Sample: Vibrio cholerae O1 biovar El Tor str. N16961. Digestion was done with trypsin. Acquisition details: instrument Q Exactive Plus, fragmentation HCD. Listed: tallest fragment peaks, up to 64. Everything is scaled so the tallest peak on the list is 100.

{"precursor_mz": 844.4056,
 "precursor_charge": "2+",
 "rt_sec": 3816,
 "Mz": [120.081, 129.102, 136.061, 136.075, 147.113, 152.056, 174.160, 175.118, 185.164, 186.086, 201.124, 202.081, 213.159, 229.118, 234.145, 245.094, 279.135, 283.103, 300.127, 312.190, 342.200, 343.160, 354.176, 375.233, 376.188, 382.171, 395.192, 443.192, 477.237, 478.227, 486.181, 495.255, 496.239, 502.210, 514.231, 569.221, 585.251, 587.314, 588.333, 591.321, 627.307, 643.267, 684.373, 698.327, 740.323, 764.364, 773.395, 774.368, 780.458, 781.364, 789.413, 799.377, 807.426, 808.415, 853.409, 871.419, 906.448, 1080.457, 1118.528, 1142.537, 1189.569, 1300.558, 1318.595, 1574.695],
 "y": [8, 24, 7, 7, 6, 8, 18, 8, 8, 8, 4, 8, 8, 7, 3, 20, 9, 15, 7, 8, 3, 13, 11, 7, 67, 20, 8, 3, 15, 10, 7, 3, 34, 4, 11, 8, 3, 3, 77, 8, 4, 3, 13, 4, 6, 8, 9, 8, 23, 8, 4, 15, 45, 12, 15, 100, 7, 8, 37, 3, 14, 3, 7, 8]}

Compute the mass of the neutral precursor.
1686.797 Da, i.e. (m/z − 1.00728) × 2.

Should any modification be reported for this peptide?
Yes, this peptide carries oxidation on M15.

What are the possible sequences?
- IVESDATTPPAETPM(+15.99)L, 99%

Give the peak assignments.
* 185.164 = a2
* 213.159 = b2
* 279.135 = y2
* 312.190 = y3-CH4SO
* 342.200 = b3
* 376.188 = y3
* 395.192 = int(PPAE)
* 477.237 = y4
* 496.239 = int(PPAET)
* 698.327 = b7-H2O
* 774.368 = y7
* 799.377 = b8-H2O
* 807.426 = y8-CH4SO
* 853.409 = y8-H2O
* 871.419 = y8

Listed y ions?
y2, y3, y4, y7 and y8.